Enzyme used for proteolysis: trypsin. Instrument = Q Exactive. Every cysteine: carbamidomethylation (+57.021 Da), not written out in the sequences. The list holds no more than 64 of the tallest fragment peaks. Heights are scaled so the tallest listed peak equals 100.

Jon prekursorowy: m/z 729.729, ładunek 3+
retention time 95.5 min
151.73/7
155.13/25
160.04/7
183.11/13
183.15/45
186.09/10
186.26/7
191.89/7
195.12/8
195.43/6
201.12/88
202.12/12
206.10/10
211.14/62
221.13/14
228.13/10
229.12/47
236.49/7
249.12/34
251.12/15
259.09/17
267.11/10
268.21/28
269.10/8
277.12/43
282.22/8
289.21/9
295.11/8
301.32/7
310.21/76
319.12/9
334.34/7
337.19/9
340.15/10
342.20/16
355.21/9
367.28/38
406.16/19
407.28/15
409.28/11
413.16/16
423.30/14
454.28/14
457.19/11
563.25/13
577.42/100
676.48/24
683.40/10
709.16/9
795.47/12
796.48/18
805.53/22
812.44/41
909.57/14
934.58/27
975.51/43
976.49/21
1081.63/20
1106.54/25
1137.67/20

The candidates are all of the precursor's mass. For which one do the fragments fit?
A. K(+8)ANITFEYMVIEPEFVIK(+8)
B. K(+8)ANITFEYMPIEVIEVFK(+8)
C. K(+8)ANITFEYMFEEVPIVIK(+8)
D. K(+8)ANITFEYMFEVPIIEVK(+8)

C, peptide K(+8)ANITFEYMFEEVPIVIK(+8). Matched b and y ions stand at 9 for A, 7 for B, 14 for C and 9 for D.

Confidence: almost certain
Matched peaks: 577.42 y5 | 310.21 VPI internal | 975.51 b8 | 812.44 b7 | 367.28 y3 | 268.21 y2 | 934.58 y8 | 1106.54 b9 | 155.13 y1 | 676.48 y6 | 805.53 y7 | 1081.63 y9 | 406.16 FEE internal | 342.20 b6^2 | 423.30 PIVI internal | 409.28 VPIV internal | 683.40 b6 | 289.21 y5^2